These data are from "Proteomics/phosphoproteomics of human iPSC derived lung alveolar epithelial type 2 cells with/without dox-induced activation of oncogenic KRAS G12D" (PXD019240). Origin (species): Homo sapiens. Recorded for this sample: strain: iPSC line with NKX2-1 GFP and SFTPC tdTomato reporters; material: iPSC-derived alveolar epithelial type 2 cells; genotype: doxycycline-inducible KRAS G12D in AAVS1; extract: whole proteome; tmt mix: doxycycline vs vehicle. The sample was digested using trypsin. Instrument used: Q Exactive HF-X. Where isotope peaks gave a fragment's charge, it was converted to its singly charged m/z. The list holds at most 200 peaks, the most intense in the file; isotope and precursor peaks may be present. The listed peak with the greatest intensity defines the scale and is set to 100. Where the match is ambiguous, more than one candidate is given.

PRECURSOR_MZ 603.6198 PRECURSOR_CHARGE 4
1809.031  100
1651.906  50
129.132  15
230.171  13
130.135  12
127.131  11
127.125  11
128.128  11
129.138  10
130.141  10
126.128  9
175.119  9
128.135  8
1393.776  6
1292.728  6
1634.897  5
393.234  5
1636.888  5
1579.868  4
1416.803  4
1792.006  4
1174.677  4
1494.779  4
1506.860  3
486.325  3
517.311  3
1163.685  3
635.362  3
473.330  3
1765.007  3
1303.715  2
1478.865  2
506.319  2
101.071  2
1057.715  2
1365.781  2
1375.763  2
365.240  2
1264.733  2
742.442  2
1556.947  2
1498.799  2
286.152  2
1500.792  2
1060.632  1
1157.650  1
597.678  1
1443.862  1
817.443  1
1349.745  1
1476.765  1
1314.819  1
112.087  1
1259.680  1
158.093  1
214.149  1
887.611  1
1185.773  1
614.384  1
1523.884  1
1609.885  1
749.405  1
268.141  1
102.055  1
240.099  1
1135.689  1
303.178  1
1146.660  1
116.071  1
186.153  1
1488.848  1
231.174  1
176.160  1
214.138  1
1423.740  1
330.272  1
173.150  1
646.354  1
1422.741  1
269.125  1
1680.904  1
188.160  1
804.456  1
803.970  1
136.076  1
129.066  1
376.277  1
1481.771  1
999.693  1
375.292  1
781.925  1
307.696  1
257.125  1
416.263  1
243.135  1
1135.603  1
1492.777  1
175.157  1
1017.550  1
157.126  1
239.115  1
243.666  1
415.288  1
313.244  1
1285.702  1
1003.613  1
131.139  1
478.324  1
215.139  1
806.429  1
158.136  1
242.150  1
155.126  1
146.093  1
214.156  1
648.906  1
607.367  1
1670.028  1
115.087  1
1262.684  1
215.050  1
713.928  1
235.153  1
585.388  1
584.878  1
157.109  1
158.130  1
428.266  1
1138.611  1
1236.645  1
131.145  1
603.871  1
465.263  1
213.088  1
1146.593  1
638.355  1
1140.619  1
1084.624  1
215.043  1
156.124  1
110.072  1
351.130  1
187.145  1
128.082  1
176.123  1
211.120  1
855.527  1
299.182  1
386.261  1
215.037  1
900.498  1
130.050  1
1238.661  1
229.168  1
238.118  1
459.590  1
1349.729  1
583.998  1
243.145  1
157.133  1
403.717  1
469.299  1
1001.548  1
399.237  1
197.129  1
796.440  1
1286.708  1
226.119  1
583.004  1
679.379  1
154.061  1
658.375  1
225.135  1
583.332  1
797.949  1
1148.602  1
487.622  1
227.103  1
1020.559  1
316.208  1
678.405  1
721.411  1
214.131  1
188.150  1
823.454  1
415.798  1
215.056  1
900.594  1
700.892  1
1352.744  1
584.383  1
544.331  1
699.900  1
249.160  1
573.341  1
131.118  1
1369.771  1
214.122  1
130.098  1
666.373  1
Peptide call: K[+229.1629]QQQILEEQGLGK[+229.1629]PK[+229.1629] [uncertain] or [+229.1629]-KQQQILEEQGLGK[+229.1629]PK[+229.1629] [outside chance]
Taxon: Homo sapiens
Precursor neutral mass: 2410.450 Da
Matched peaks (top candidate): imm(Q) at 101.07; imm(E) at 102.06; tag reporter at 126.13; tag reporter at 127.13; tag reporter at 127.13; tag reporter at 128.13; tag reporter at 128.14; tag reporter at 129.13; tag reporter at 129.14; tag reporter at 130.14; tag reporter at 130.14; tag reporter at 131.14; tag reporter at 131.15; intact tag at 230.17; intact tag isotope at 231.17; b2-NH3++ at 235.15; b2++ at 243.67; b3-NH3++ at 299.18; b3++ at 307.70; a1 at 330.27; y1 at 376.28; y3++ at 415.80; b5++ at 428.27; b2-NH3 at 469.30; y2 at 473.33; b2 at 486.33; y7-NH3++ at 584.88; b3 at 614.38; y8-H2O++ at 648.91; y9-NH3++ at 713.93; b4 at 742.44; b5 at 855.53; y4 at 887.61; y6 at 1057.72; y7 at 1185.77; y8 at 1314.82; b10-H2O at 1393.78; y9 at 1443.86; b11-H2O at 1506.86; y10 at 1556.95; y11 at 1670.03